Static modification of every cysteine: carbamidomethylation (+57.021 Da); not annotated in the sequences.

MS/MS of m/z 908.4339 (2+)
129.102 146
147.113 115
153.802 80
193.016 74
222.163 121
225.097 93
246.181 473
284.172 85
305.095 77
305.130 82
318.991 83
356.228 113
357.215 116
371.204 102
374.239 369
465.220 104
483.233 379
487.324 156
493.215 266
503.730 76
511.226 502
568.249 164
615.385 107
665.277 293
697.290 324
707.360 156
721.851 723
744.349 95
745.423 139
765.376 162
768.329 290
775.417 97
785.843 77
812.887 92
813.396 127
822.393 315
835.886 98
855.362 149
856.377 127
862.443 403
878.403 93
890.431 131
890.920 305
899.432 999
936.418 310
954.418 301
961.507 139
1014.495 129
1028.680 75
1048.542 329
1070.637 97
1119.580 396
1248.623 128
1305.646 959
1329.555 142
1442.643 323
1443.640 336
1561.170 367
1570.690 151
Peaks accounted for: precursor-H2O^2+ = 899.432, y12 = 1305.646, y13^2+ = 721.851, b5 = 511.226, y2 = 246.181, y7 = 862.443, y10 = 1119.580, a5 = 483.233, y3 = 374.239, b14 M+1 = 1443.640, y9 = 1048.542, b7 = 697.290, b14 = 1442.643, y15^2+ = 822.393, b10-H2O = 936.418, b10 = 954.418, b13^2+ = 665.277, b8 = 768.329, b5-H2O = 493.215, b6 = 568.249, y14^2+ = 765.376, y4 = 487.324, b15 = 1570.690, b9 = 855.362, y1-H2O = 129.102, b13 = 1329.555, y8 = 961.507, y11 = 1248.623, y15-H2O^2+ = 813.396, y3-NH3 = 357.215, y1 = 147.113, y3-H2O = 356.228, y5 = 615.385, y6 = 775.417, int. SH = 225.097, b15^2+ = 785.843
Proposed sequence: ATNSHGEASVSCQLQVK
How sure: 0.99
Alternatives: none close
Molecular formula: C73H122N24O28S | Monoisotopic mass: 1814.8581 Da | Precursor mass error: -2.7 ppm | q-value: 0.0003 | Protein: Titin (PSYICH_LOCUS13344, A0A9P0D1M7) | Location: 3596-3612 | Species: Psylliodes chrysocephalus | Precursor neutral mass: 1814.853 Da | Order not shown by the fragments: A1-T2

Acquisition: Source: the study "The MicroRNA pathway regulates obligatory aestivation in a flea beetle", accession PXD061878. Biological source: Psylliodes chrysocephalus. Sample conditions: material: whole body, adult females (pool of 4). The proteins underwent trypsin digestion. Instrument: Q Exactive; fragmentation: HCD.